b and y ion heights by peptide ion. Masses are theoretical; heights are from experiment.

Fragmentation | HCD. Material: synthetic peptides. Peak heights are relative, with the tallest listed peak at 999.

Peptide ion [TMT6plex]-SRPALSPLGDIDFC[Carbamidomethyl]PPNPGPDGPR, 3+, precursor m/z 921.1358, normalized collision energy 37
<pre>
• m=165.100;h=20 [y3(2+)]
• m=175.119;h=50 [y1]
• m=272.172;h=20 [y2]
• m=317.202;h=10 [b1]
• m=329.193;h=699 [y3]
• m=348.177;h=40 [y7(2+)]
• m=405.199;h=10 [y8(2+)]
• m=421.258;h=50 [b6(2+)]
• m=453.725;h=40 [y9(2+)]
• m=469.785;h=40 [b7(2+)]
• m=473.303;h=50 [b2]
• m=502.251;h=290 [y10(2+)]
• m=526.327;h=60 [b8(2+)]
• m=541.273;h=50 [y5]
• m=554.837;h=60 [b9(2+)]
• m=598.294;h=50 [y6]
• m=612.351;h=889 [b10(2+)]
• m=641.393;h=10 [b4]
• m=668.893;h=70 [b11(2+)]
• m=695.347;h=340 [y7]
• m=726.406;h=999 [b12(2+)]
• m=754.477;h=30 [b5]
• m=799.941;h=110 [b13(2+)]
• m=809.390;h=70 [y8]
• m=841.509;h=60 [b6]
• m=879.956;h=90 [b14(2+)]
• m=906.443;h=270 [y9]
• m=928.482;h=10 [b15(2+)]
• m=1003.496;h=559 [y10]
• m=1051.646;h=20 [b8]
• m=1108.668;h=20 [b9]
• m=1163.526;h=110 [y11]
• m=1223.695;h=180 [b10]
• m=1310.595;h=70 [y12]
• m=1336.779;h=10 [b11]
• m=1425.622;h=50 [y13]
• m=1451.806;h=140 [b12]
• m=1538.706;h=20 [y14]
• m=1598.874;h=20 [b13]
</pre>

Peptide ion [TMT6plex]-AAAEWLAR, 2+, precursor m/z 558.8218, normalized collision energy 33
<pre>
• m=175.119;h=839 [y1]
• m=246.156;h=80 [y2]
• m=301.207;h=250 [b1]
• m=359.240;h=40 [y3]
• m=372.244;h=160 [b2]
• m=443.282;h=170 [b3]
• m=545.319;h=559 [y4]
• m=572.324;h=999 [b4]
• m=674.362;h=40 [y5]
• m=745.399;h=100 [y6]
• m=758.403;h=609 [b5]
• m=816.436;h=230 [y7]
• m=871.488;h=320 [b6]
• m=942.525;h=230 [b7]
</pre>

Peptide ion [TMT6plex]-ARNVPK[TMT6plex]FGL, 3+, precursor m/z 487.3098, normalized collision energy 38
<pre>
• m=132.102;h=197 [y1]
• m=189.123;h=318 [y2]
• m=229.158;h=696 [b2(2+)]
• m=286.179;h=999 [b3(2+)]
• m=301.207;h=166 [b1]
• m=335.714;h=227 [b4(2+)]
• m=336.192;h=136 [y3]
• m=384.240;h=106 [b5(2+)]
• m=395.755;h=212 [y5(2+)]
• m=457.308;h=76 [b2]
• m=562.869;h=121 [b6(2+)]
• m=571.351;h=91 [b3]
• m=580.361;h=76 [y8(2+)]
• m=664.914;h=30 [b8(2+)]
• m=670.420;h=121 [b4]
• m=693.450;h=197 [y4]
• m=767.473;h=76 [b5]
• m=790.502;h=818 [y5]
• m=889.571;h=91 [y6]
• m=1003.614;h=45 [y7]
</pre>

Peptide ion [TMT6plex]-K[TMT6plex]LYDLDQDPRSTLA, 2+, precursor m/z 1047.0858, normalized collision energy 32
<pre>
• m=587.428;h=80 [b1]
• m=644.373;h=999 [y6]
• m=700.512;h=30 [b2]
• m=725.403;h=20 [b8(2+)]
• m=863.576;h=20 [b3]
• m=887.458;h=40 [y8]
• m=978.602;h=100 [b4]
• m=1091.687;h=10 [b5]
• m=1115.569;h=30 [y10]
• m=1206.714;h=60 [b6]
• m=1449.799;h=170 [b8]
</pre>

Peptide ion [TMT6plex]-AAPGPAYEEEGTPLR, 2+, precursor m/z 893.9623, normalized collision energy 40
<pre>
• m=175.119;h=270 [y1]
• m=288.203;h=10 [y2]
• m=301.207;h=999 [b1]
• m=372.244;h=470 [b2]
• m=385.256;h=160 [y3]
• m=469.297;h=30 [b3]
• m=486.303;h=20 [y4]
• m=526.319;h=130 [b4]
• m=543.325;h=210 [y5]
• m=672.367;h=100 [y6]
• m=694.409;h=110 [b6]
• m=801.410;h=80 [y7]
• m=857.472;h=20 [b7]
• m=930.453;h=40 [y8]
• m=986.514;h=20 [b8]
• m=1093.516;h=40 [y9]
• m=1115.557;h=10 [b9]
• m=1164.553;h=30 [y10]
• m=1261.606;h=30 [y11]
• m=1301.621;h=10 [b11]
• m=1318.627;h=40 [y12]
• m=1415.680;h=100 [y13]
• m=1486.717;h=20 [y14]
</pre>

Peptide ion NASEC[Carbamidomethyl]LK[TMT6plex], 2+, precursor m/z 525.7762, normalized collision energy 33
<pre>
• m=186.087;h=579 [b2]
• m=273.119;h=80 [b3]
• m=376.276;h=999 [y1]
• m=389.720;h=20 [y4(2+)]
• m=402.162;h=70 [b4]
• m=433.236;h=50 [y5(2+)]
• m=468.755;h=40 [y6(2+)]
• m=489.360;h=669 [y2]
• m=649.390;h=849 [y3]
• m=778.433;h=480 [y4]
• m=865.465;h=649 [y5]
</pre>

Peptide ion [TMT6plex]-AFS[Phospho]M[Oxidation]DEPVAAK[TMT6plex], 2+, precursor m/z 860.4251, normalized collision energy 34
<pre>
• m=301.207;h=609 [b1]
• m=376.276;h=999 [y1]
• m=447.313;h=460 [y2]
• m=448.276;h=320 [b2]
• m=518.350;h=470 [y3]
• m=617.418;h=60 [y4]
• m=714.471;h=809 [y5]
• m=843.514;h=330 [y6]
• m=958.541;h=140 [y7]
</pre>

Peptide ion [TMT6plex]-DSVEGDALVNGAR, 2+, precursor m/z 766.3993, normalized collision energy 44
<pre>
• m=175.119;h=549 [y1]
• m=246.156;h=50 [y2]
• m=303.178;h=140 [y3]
• m=345.197;h=569 [b1]
• m=417.220;h=110 [y4]
• m=432.229;h=360 [b2]
• m=516.289;h=70 [y5]
• m=531.298;h=290 [b3]
• m=629.373;h=50 [y6]
• m=660.340;h=190 [b4]
• m=700.410;h=659 [y7]
• m=717.362;h=90 [b5]
• m=832.389;h=999 [b6]
• m=872.458;h=130 [y9]
• m=903.426;h=460 [b7]
• m=1001.501;h=80 [y10]
• m=1016.510;h=130 [b8]
• m=1100.569;h=40 [y11]
• m=1115.578;h=20 [b9]
• m=1187.601;h=190 [y12]
</pre>

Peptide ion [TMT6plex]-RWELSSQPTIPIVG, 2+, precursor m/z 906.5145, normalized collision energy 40
<pre>
• m=175.108;h=130 [y2]
• m=385.245;h=180 [y4]
• m=386.271;h=180 [b1]
• m=558.804;h=999 [b7(2+)]
• m=607.330;h=170 [b8(2+)]
• m=657.854;h=360 [b9(2+)]
• m=701.393;h=200 [b3]
• m=814.477;h=40 [b4]
• m=901.509;h=50 [b5]
• m=988.541;h=190 [b6]
• m=1116.600;h=400 [b7]
• m=1314.700;h=140 [b9]
</pre>